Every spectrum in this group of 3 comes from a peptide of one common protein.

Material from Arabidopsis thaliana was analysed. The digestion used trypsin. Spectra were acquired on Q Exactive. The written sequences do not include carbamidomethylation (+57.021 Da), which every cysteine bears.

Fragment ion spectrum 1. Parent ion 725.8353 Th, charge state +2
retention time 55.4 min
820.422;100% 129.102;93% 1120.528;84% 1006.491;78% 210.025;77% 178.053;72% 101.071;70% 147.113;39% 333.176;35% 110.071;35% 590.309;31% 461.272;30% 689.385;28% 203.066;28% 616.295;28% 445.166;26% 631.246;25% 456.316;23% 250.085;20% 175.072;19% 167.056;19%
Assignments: 147.113 (y1), 333.176 (y3), 461.272 (y4), 590.309 (y5), 689.385 (y6), 820.422 (y7), 1006.491 (y8), 1120.528 (y9), 203.066 (b2), 445.166 (b4), 631.246 (b5), 129.102 (y1-18), 616.295 (y10-17^2), 175.072 (a2), 101.071 (immonium Q)
Matches:
- SDQNWMVEKGEK [firm, 99%]

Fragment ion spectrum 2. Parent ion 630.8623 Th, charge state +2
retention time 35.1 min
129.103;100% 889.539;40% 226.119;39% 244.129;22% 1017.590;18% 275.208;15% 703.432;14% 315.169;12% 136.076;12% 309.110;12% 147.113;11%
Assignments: 147.113 (y1), 275.208 (y2), 703.432 (y6), 889.539 (y8), 1017.590 (y9), 244.129 (b2), 129.103 (y1-18), 226.119 (b2-18), 315.169 (internal QSV)
Matches:
- DKQSVVESIKK [firm, 99%]

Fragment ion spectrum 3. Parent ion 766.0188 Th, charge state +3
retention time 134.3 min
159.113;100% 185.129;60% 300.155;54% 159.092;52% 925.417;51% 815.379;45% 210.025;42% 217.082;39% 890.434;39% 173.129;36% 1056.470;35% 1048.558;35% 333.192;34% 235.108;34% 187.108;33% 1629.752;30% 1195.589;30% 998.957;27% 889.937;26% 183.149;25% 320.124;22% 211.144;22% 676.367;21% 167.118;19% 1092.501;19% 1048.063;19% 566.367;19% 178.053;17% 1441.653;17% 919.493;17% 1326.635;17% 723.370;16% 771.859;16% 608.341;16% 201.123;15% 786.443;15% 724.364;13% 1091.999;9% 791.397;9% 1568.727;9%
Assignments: 333.192 (y2), 676.367 (y5), 791.397 (y6), 919.493 (y7), 1195.589 (y9), 1326.635 (y10), 1441.653 (y11), 771.859 (y12^2), 1629.752 (y13), 815.379 (y13^2), 925.417 (y15^2), 998.957 (y16^2), 1056.470 (y17^2), 1091.999 (y18^2), 185.129 (b2), 300.155 (b3), 167.118 (b2-18), 217.082 (internal TD), 320.124 (internal DFG), 159.092 (immonium W), 1092.501 (y18^2 M+1)
Matches:
- LADFGYSTDMFEKDTELWK [firm, 99%]

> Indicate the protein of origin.
Probable methyltransferase PMT8 (At1g04430, Q940J9).

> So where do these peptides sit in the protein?
SDQNWMVEKGEK (167-178), LADFGYSTDMFEKDTELWK (423-441), DKQSVVESIKK (562-572).

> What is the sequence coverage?
The peptides cover 42 of the 623 residues, i.e. 7%.